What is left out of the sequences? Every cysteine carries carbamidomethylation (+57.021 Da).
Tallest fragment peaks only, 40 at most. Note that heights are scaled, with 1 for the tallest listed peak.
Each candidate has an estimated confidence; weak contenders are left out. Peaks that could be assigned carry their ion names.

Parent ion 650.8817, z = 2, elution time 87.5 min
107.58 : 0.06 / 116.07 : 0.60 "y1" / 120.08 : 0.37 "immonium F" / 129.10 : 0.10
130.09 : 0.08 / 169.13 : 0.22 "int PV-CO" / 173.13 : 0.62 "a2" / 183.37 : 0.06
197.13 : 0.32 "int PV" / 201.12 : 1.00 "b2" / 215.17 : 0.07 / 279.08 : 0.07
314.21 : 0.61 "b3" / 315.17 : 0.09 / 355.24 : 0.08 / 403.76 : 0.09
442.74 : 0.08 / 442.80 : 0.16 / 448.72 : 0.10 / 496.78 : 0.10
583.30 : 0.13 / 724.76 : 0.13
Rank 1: SILIPVLSNFTP (confidence 0.90)
Elemental formula: C62H101N13O17 | Precursor error: +3.8 ppm | Cleavages seen: 3 of 11 | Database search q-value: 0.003 | Order not shown by the fragments: S1-I2, I4-T11

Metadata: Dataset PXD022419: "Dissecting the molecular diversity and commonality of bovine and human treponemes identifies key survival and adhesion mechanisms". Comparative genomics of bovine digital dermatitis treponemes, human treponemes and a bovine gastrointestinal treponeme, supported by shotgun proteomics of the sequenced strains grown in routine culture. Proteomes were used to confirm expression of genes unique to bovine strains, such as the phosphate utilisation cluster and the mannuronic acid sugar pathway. Recorded for this sample: material: cell pellet. The protease here was trypsin. The instrument used was Q Exactive.